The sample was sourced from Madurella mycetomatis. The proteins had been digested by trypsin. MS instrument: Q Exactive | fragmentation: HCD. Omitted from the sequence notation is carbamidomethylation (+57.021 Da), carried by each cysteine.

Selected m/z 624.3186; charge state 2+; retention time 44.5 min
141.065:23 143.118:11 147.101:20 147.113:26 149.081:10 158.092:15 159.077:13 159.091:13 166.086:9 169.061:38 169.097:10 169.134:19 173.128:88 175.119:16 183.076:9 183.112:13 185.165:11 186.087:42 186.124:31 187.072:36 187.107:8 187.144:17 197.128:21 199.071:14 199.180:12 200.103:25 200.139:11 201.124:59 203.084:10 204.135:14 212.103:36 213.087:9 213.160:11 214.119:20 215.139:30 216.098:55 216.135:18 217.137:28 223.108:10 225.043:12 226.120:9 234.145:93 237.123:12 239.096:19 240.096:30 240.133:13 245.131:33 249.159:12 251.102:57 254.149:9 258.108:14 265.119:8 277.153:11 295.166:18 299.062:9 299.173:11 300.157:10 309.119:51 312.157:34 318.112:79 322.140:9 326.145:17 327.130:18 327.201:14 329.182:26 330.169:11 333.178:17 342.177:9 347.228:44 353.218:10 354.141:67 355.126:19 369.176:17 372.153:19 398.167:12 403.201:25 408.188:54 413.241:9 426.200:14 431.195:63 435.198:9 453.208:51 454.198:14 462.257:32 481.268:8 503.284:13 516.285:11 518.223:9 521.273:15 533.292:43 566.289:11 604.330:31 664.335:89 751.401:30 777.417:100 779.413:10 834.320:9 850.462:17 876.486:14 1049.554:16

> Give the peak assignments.
y1 147.11, y2 234.15, y3 347.23, y4 462.26, y5 533.29, y6 664.34, y7 777.42, y8 876.49, b2 187.07, b3 258.11, b4 372.15, y2-H2O 216.14, b2-H2O 169.06, b3-H2O 240.10, b4-H2O 354.14, b4-NH3 355.13, b5-H2O 453.21, b5-NH3 454.20, b6-H2O 566.29, a2 159.08, ADI internal 300.16, MAD internal 318.11, NVL internal 327.20, GANV internal 342.18, LMAD internal 431.20

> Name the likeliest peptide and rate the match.
EGANVLMADISK (prob. 99%)